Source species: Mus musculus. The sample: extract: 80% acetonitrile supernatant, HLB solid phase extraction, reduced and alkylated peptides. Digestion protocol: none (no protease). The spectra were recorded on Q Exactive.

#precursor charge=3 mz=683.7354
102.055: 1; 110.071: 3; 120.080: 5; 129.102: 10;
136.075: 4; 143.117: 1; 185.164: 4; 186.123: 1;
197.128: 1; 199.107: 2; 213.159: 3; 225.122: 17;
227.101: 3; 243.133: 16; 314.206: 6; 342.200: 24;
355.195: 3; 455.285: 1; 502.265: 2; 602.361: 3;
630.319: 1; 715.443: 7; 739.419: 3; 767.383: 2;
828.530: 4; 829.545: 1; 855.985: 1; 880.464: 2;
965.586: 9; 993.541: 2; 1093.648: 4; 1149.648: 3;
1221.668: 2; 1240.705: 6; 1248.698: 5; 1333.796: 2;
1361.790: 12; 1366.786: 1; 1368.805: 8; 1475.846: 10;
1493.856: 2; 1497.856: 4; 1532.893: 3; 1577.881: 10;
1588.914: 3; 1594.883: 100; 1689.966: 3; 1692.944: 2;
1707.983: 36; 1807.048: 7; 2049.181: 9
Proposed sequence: (+42.01)-SLVIPEKFQHILRVLNT (99%)
Mods: acetylation on the N-terminus; Chemical formula: C95H157N25O25; Calculated mass: 2048.1782 Da; Precursor error: +3.0 ppm; Explained intensity: 81%; Backbone bonds with an ion: 11 of 16; Neutral mass: 2048.184 Da
Ions assigned:
102.055: 1 <a(1)>; 110.071: 3 <immonium H>; 120.080: 5 <immonium F>; 129.102: 10 <unassigned>;
136.075: 4 <unassigned>; 143.117: 1 <unassigned>; 185.164: 4 <int LV-28>; 186.123: 1 <unassigned>;
197.128: 1 <unassigned>; 199.107: 2 <int PE-28>; 213.159: 3 <int LV>; 225.122: 17 <b(2)-18>;
227.101: 3 <int PE>; 243.133: 16 <b(2)>; 314.206: 6 <a(3)>; 342.200: 24 <b(3)>;
355.195: 3 <int PEK>; 455.285: 1 <b(4)>; 502.265: 2 <int PEKF>; 602.361: 3 <y(5)>;
630.319: 1 <int PEKFQ>; 715.443: 7 <y(6)>; 739.419: 3 <unassigned>; 767.383: 2 <int PEKFQH>;
828.530: 4 <y(7)>; 829.545: 1 <unassigned>; 855.985: 1 <unassigned>; 880.464: 2 <unassigned>;
965.586: 9 <y(8)>; 993.541: 2 <unassigned>; 1093.648: 4 <y(9)>; 1149.648: 3 <unassigned>;
1221.668: 2 <b(10)>; 1240.705: 6 <y(10)>; 1248.698: 5 <unassigned>; 1333.796: 2 <unassigned>;
1361.790: 12 <unassigned>; 1366.786: 1 <unassigned>; 1368.805: 8 <y(11)>; 1475.846: 10 <unassigned>;
1493.856: 2 <unassigned>; 1497.856: 4 <y(12)>; 1532.893: 3 <unassigned>; 1577.881: 10 <y(13)-17>;
1588.914: 3 <unassigned>; 1594.883: 100 <y(13)>; 1689.966: 3 <y(14)-18>; 1692.944: 2 <unassigned>;
1707.983: 36 <y(14)>; 1807.048: 7 <y(15)>; 2049.181: 9 <p>